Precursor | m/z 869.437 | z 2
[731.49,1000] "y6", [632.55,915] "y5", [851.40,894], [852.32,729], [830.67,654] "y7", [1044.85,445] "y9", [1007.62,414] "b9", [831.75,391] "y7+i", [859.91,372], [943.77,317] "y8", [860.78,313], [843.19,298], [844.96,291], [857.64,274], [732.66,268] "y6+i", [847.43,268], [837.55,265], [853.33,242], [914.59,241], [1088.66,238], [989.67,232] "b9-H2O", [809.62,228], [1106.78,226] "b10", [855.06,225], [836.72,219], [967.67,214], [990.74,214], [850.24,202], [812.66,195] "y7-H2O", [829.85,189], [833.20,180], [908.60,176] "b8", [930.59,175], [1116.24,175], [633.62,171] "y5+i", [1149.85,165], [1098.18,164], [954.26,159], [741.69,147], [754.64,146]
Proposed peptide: YSLSNETLVVN(deam)DVQR
Chance of being right: 0.40
Close rivals: YSLSNETLVVNDVQ(deam)R 0.35
The fragments leave the site open.
Observed mass: 1736.859 Da

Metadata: Source species: Selaginella moellendorffii. Sample details: run type: fraction series; material: green tissue; extract: native protein extract, size exclusion chromatography; fraction: SEC fraction 03. Enzymatic digestion was performed using trypsin. MS used: Orbitrap Fusion Lumos. Fragment m/z values are accurate only to about 0.5.